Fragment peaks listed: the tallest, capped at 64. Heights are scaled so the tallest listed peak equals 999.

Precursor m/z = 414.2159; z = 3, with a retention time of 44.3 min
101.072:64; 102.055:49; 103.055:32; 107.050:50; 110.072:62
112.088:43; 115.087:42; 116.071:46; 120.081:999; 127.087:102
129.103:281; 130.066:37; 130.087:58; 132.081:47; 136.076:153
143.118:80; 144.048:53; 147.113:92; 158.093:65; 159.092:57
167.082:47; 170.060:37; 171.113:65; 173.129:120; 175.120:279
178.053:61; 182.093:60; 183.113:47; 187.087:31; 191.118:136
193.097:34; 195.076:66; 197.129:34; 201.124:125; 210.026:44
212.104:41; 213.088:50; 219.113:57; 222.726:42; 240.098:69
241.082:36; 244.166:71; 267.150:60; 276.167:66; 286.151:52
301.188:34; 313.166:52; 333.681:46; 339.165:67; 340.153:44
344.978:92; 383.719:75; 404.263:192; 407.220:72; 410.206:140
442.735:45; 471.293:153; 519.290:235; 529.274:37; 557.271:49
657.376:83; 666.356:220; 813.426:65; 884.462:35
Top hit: QEVAFFDKTR, near certain
Elemental formula: C56H85N15O17; Precursor mass error: +0.9 ppm; Share of listed intensity explained: 55%; Cleavages seen: 7 of 9; Neutral mass: 1239.626 Da
Peak labels:
ion	m/z
a_1	101.072
imm(E)	102.055
imm(R-NH3)	112.088
imm(F)	120.081
VA-CO internal	143.118
y_1-NH3	158.093
VA internal	171.113
y_1	175.120
AF-CO internal	191.118
AF internal	219.113
b_2-H2O	240.098
b_2-NH3	241.082
y_2	276.167
y_5^2+	333.681
b_3-H2O	339.165
b_3-NH3	340.153
y_3	404.263
y_6^2+	407.220
b_4-H2O	410.206
y_7^2+	442.735
y_4	519.290
b_5-H2O	557.271
y_5	666.356
y_6	813.426
y_7	884.462

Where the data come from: The sample originates from Homo sapiens. Recorded for this sample: material: colon tissue; method: LC-MS/MS, Q Exactive HF. The proteins underwent trypsin digestion. These are HCD spectra.